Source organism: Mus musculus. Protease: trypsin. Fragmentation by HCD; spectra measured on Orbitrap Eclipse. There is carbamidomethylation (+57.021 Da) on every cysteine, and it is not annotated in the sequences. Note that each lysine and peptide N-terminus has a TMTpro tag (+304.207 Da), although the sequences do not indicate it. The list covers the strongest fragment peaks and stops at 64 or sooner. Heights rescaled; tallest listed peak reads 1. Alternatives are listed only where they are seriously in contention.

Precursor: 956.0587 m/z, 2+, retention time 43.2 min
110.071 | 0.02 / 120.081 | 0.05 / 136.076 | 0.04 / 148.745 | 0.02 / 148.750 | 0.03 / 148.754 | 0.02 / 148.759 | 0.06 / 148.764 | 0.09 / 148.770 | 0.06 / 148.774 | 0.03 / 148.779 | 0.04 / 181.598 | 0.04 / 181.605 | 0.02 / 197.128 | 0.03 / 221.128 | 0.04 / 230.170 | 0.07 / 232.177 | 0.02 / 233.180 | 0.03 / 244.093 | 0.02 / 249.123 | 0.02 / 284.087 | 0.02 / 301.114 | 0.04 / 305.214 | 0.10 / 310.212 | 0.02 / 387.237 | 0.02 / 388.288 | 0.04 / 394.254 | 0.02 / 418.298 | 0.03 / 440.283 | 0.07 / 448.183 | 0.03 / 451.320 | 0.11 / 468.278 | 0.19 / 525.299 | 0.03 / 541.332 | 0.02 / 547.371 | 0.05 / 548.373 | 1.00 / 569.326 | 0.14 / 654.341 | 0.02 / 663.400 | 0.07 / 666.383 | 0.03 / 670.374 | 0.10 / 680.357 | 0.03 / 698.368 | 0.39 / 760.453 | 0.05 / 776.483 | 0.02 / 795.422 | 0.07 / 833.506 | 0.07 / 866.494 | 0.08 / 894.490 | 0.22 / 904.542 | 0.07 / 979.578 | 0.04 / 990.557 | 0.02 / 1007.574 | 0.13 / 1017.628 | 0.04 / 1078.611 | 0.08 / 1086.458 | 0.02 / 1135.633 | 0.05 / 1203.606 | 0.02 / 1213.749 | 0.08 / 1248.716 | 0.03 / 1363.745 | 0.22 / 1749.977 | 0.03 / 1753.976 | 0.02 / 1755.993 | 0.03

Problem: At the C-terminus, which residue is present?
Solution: Lysine, K.

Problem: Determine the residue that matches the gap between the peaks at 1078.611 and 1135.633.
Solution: The spacing of 57.022 matches glycine (G), whose residue mass is 57.021.

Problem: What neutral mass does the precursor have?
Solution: It is 1910.103 Da, since (m/z − 1.00728) × 2 gives that value.

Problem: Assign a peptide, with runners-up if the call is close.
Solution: YTEPVIAGLDPK
Estimated confidence: confident
Other contenders: none close

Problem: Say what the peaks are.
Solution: 136.076 (imm(Y)), 197.128 (internal PV), 305.214 (cleaved tag), 310.212 (internal PVI), 440.283 (a1), 451.320 (y1), 468.278 (b1), 541.332 (a2), 548.373 (y2), 569.326 (b2), 663.400 (y3), 670.374 (a3), 680.357 (b3-H2O), 698.368 (b3), 776.483 (y4), 795.422 (b4), 833.506 (y5), 866.494 (a5), 894.490 (b5), 904.542 (y6), 979.578 (a6), 1007.574 (b6), 1017.628 (y7), 1078.611 (b7), 1135.633 (b8), 1213.749 (y9), 1248.716 (b9), 1363.745 (b10)

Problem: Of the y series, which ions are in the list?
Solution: y1, y2, y3, y4, y5, y6, y7 and y9.

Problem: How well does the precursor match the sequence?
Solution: The mass error is +1.0 ppm, as the calculated m/z is 956.0578.